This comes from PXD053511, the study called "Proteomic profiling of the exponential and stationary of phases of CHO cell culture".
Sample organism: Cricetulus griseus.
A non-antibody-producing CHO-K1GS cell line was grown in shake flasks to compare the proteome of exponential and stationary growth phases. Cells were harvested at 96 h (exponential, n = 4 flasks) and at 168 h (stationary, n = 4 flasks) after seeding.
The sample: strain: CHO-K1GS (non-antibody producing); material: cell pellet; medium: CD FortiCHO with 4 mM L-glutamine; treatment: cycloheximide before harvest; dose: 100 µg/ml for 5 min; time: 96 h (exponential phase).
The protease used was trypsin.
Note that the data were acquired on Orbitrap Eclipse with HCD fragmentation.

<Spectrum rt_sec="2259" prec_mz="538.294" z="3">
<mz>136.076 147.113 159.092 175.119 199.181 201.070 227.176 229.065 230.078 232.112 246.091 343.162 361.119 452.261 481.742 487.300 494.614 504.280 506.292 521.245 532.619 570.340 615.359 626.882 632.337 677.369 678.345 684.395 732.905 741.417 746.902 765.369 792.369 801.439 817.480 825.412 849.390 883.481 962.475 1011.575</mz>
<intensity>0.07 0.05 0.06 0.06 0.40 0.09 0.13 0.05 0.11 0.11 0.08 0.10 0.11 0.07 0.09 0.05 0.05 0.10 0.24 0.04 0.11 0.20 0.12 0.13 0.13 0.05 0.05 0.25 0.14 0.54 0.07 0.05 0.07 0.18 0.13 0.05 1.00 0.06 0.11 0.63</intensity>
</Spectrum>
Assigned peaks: y1 147.113 | Imm-W 159.092 | b2-NH3 229.065 | int(ND) 230.078 | b2 246.091 | int(NDI) 343.162 | b3 361.119 | y4 487.300 | y12^3+ 494.614 | y8^2+ 506.292 | prec-NH3^3+ 532.619 | y9^2+ 570.340 | y5 615.359 | y10^2+ 626.882 | y11^2+ 684.395 | y12-NH3^2+ 732.905 | y12^2+ 741.417 | y6 801.439 | y8 1011.575
Call: MNDIKPIWQRPSK, probability 99%
Mods: none | Chemical formula: C72H117N21O19S | Bond coverage: 9 of 12 | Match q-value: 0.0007 | Protein: Endoplasmin (Hsp90b1, G3HQM6) | Position in protein: 336-348 | Species: Cricetulus griseus | Residues the ladder does not order: P6-I7, R10-S12